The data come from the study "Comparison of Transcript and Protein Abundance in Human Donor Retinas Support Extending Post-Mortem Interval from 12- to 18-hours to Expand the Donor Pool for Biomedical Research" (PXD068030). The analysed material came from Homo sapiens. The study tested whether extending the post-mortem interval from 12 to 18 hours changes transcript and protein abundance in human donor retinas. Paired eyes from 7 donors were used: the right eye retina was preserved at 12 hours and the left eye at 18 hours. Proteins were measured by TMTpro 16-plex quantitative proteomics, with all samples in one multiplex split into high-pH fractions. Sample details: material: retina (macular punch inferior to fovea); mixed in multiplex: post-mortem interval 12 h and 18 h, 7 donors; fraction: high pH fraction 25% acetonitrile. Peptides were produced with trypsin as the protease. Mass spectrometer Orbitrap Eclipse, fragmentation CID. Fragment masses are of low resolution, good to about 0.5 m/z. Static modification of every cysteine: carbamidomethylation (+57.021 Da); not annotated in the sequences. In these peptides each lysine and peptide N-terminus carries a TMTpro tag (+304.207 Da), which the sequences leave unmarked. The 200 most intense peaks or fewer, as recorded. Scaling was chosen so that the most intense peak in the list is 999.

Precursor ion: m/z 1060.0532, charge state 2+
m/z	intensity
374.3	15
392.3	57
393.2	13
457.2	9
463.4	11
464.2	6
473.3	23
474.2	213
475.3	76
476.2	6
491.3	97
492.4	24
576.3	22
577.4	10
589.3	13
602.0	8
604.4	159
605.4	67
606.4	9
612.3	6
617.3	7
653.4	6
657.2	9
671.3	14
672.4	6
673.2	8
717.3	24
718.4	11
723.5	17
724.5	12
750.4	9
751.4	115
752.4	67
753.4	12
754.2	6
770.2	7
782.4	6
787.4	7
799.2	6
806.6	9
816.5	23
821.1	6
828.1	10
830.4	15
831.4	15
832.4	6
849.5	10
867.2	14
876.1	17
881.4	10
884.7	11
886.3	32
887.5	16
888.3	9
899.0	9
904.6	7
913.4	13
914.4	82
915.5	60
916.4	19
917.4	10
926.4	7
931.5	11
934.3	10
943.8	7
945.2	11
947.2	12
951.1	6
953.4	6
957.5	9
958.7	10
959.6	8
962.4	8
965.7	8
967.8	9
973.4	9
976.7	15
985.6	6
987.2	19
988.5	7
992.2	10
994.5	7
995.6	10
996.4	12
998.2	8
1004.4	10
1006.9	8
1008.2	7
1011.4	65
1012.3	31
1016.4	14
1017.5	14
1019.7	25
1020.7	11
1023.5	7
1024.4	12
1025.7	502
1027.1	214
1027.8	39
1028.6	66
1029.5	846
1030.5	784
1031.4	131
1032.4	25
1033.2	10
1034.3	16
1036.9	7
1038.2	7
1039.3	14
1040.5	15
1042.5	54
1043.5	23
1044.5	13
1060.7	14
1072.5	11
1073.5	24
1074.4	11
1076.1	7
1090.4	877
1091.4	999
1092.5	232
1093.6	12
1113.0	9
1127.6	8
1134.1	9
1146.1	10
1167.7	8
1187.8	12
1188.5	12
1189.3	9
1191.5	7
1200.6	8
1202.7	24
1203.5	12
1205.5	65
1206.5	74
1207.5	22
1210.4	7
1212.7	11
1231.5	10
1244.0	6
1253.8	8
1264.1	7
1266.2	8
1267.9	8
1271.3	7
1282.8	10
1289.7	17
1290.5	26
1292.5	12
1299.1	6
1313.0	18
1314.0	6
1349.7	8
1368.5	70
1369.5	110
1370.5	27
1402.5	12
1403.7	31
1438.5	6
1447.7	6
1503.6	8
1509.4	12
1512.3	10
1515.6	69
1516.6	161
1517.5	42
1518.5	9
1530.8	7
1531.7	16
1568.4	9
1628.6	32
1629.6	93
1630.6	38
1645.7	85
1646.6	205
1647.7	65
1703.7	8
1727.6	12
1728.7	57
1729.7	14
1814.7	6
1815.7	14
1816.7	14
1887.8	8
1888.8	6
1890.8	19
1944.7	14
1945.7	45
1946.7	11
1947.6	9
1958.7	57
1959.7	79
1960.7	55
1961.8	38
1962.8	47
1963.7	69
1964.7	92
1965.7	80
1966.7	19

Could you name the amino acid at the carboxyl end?
Residue: arginine (R).

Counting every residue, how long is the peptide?
Peptide length = 15 residues.

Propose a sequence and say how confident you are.
SVIFYDPYLQDGIER
Posterior probability: 99%
Close rivals: n/a

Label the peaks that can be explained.
y4 at 474.2; y6 at 717.3; y9 at 1090.4; y10 at 1205.5; y11 at 1368.5; y12 at 1515.6; b1 at 392.3; b2 at 491.3; b3 at 604.4; b4 at 751.4; b5 at 914.4; b6 at 1029.5; b11 at 1645.7; y9-17 at 1073.5; b2-18 at 473.3; b6-18 at 1011.4; a3 at 576.3; b1 M+1 at 393.2; y4 M+1 at 475.3; b2 M+1 at 492.4; b3 M+1 at 605.4; y6 M+1 at 718.4; b4 M+1 at 752.4; b5 M+1 at 915.5; b6-18 M+1 at 1012.3; y9-17 M+1 at 1074.4

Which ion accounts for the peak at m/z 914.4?
m/z 914.4 is b5: the first 5 residues (SVIFY), charge 1+.